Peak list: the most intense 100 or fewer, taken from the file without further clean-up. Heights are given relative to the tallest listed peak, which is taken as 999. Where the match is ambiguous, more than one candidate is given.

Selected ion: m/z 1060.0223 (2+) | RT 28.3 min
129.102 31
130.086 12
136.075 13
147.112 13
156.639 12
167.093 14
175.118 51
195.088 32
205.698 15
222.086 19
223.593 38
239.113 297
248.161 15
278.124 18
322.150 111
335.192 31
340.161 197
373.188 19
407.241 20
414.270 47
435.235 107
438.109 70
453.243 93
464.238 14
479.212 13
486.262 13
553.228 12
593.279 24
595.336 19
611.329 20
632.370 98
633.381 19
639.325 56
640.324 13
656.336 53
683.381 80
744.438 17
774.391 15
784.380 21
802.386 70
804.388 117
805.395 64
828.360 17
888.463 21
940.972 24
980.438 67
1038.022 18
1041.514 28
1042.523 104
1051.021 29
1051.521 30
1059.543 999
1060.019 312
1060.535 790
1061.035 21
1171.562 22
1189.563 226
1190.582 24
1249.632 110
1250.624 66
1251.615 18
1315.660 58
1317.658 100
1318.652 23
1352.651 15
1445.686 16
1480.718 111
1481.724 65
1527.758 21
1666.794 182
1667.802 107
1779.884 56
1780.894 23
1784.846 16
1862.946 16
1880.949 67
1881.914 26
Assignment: THTIWYKPVREDEESTK [0.99]
Elemental formula: C94H143N25O31
Monoisotopic mass: 2118.0382 Da
Error: -3.8 ppm
Share of listed intensity explained: 44%
Bonds covered: 11 of 16
Source protein: E3 ubiquitin-protein ligase TRIP12 (Trip12, G5E870)
Neutral mass: 2118.030 Da
Order taken from the database: T1-H2, P8-D12
Ion assignments: 129.102 y1-H2O, 130.086 y1-NH3, 136.075 imm(Y), 147.112 y1, 239.113 b2, 248.161 y2, 322.150 b3-H2O, 335.192 y3, 340.161 b3, 435.235 b4-H2O, 453.243 b4, 464.238 y4, 593.279 y5, 611.329 a5, 639.325 b5, 640.324 b5 13C, 774.391 a6, 784.380 b6-H2O, 802.386 b6, 940.972 y15++, 1051.021 precursor-H2O++, 1051.521 precursor-H2O++ 13C, 1060.019 precursor++, 1171.562 y10-H2O, 1189.563 y10, 1317.658 y11, 1318.652 y11 13C, 1480.718 y12, 1481.724 y12 13C, 1666.794 y13, 1667.802 y13 13C, 1779.884 y14, 1780.894 y14 13C, 1784.846 b14, 1862.946 y15-H2O, 1880.949 y15

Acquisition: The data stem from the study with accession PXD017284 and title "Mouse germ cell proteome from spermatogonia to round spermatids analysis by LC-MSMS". Organism(s): Mus musculus. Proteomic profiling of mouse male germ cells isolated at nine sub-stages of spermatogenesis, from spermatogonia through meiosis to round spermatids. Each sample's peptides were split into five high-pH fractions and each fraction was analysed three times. Sample details: material: male germ cells; time: round spermatids; fraction: fraction 1. Digestion was done with trypsin. Setup: Q Exactive HF, HCD.